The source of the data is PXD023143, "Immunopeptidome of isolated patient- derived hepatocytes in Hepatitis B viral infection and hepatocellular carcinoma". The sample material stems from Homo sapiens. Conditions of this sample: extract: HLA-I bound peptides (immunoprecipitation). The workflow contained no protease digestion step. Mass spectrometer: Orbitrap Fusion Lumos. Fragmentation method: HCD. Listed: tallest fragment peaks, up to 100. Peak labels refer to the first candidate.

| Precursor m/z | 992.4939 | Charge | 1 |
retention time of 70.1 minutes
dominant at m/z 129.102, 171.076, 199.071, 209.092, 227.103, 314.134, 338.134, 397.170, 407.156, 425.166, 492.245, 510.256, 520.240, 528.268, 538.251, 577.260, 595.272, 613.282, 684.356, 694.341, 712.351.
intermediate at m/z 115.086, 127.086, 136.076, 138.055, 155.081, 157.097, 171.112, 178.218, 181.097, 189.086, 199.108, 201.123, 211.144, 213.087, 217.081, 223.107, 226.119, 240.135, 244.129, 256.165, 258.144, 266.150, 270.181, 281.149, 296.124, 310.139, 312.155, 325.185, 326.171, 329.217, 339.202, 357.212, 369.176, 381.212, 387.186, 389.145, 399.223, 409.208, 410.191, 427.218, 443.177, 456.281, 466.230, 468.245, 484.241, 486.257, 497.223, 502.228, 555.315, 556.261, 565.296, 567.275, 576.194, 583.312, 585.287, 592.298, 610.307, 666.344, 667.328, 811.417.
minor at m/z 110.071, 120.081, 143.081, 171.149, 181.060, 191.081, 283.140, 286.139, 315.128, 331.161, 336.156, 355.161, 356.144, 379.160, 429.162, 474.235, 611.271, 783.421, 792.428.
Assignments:
ion	m/z
y2	281.149
b2	227.103
b3	356.144
b4	443.177
b5	556.261
b6	613.282
b7	712.351
b8	811.417
b4-H2O	425.166
b5-H2O	538.251
b6-H2O	595.272
b7-H2O	694.341
a2	199.108
a5	528.268
a6	585.287
a7	684.356
a8	783.421
internal SLG-H2O	240.135
internal GVV	256.165
internal SLG	258.144
internal LGV	270.181
internal PES-H2O	296.124
internal PES	314.134
internal SLGV	357.212
internal ESLG	387.186
internal PESL	427.218
internal PESLG	484.241
internal PESLGV	583.312
imm Y	136.076
Hits: {"EPESLGVVY": "near certain, 99%"}
Molecular formula: C45H69N9O16
Theoretical neutral mass: 991.4862 Da
Precursor error: +0.4 ppm
Matched intensity: 41%
Bonds covered: 7 of 8
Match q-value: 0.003
Organism: Homo sapiens
Measured neutral mass: 991.487 Da
Order not shown by the fragments: E1-P2